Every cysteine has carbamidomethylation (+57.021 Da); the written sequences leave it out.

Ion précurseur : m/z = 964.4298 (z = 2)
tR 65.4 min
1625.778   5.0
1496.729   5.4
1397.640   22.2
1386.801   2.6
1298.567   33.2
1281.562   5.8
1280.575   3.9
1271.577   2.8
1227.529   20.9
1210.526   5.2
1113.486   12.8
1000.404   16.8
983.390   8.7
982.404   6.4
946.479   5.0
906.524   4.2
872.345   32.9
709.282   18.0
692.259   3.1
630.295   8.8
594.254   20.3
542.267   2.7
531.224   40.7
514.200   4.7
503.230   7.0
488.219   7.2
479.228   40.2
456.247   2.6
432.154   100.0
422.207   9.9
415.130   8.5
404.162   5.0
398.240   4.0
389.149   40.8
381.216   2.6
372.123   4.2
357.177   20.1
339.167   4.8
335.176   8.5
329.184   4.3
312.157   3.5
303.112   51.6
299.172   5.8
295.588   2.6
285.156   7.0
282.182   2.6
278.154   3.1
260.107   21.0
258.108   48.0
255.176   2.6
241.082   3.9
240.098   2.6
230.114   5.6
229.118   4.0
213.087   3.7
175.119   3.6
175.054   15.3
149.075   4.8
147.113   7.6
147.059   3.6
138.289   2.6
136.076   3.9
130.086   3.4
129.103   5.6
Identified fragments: {"129.103": "y1-H2O", "130.086": "y1-NH3", "136.076": "immonium Y", "147.059": "a1", "147.113": "y1", "175.054": "b1", "229.118": "int EV", "230.114": "int QE-CO", "240.098": "int QE-H2O", "258.108": "int QE", "278.154": "y2", "285.156": "int VAN", "299.172": "int ANL", "303.112": "b2", "335.176": "y3", "339.167": "int QEV-H2O", "357.177": "int QEV", "398.240": "int VANL", "404.162": "a3", "415.130": "b3-NH3", "422.207": "y4", "432.154": "b3", "456.247": "int QEVV", "479.228": "y5", "503.230": "a4", "514.200": "b4-NH3", "531.224": "b4", "594.254": "y6", "630.295": "b5", "692.259": "y7-NH3", "709.282": "y7", "872.345": "y8", "1000.404": "y9", "1113.486": "y10", "1227.529": "y11", "1298.567": "y12", "1397.640": "y13"}
Likeliest peptide: (carb)-MQEVVANLQYDDGSGMK
P(correct): 99%
Mods: carbamylation on the N-terminus | Elemental formula: C79H126N22O30S2 | Calculated monoisotopic mass: 1926.8452 Da | Error: -0.1 ppm | Bonds covered: 16 of 16 | Species: Homo sapiens | Precursor neutral mass: 1926.845 Da

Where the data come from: The sample material stems from Homo sapiens. Protease used: trypsin. How were the ions fragmented? By HCD.